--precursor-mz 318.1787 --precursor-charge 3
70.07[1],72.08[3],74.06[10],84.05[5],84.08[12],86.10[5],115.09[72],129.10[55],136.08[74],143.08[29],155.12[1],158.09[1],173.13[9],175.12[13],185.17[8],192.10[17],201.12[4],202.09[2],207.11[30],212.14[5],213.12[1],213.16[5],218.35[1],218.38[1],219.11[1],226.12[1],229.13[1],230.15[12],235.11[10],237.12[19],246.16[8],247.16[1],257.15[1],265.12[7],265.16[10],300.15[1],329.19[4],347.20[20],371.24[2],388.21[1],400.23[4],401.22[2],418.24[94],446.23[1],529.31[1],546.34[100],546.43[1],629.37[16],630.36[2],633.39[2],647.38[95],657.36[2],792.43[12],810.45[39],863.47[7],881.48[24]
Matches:
  AAYTKATAR | 99%
Modifications: none
Molecular formula: C41H69N13O13
Precursor mass error: +0.5 ppm
Explained intensity: 84%
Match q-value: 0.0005
Taxon: Homo sapiens
Observed mass: 951.514 Da
Residues whose order the peaks leave open: none
What each peak is: y1 = 175.12; y2 = 246.16; y3 = 347.20; y4 = 418.24; y5 = 546.34; y6 = 647.38; y7 = 810.45; y8 = 881.48; b2 = 143.08; y1-NH3 = 158.09; y4-H2O = 400.23; y4-NH3 = 401.22; y5-NH3 = 529.31; y5-NH3++ = 265.16; y6-H2O = 629.37; y6-NH3 = 630.36; y7-H2O = 792.43; y8-H2O = 863.47; a2 = 115.09; internal AY-CO = 207.11; internal TK-H2O = 212.14; internal TK = 230.15; internal AY = 235.11; internal YT-CO = 237.12; internal YT = 265.12; imm T = 74.06; imm K-NH3 = 84.08; imm Y = 136.08

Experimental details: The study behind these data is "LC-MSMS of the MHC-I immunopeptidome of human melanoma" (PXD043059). The analysed material came from Homo sapiens. Experimental condition: extract: MHC class I immunoprecipitated peptides. The analysis was done without digesting the sample with a protease. MS used: orbitrap.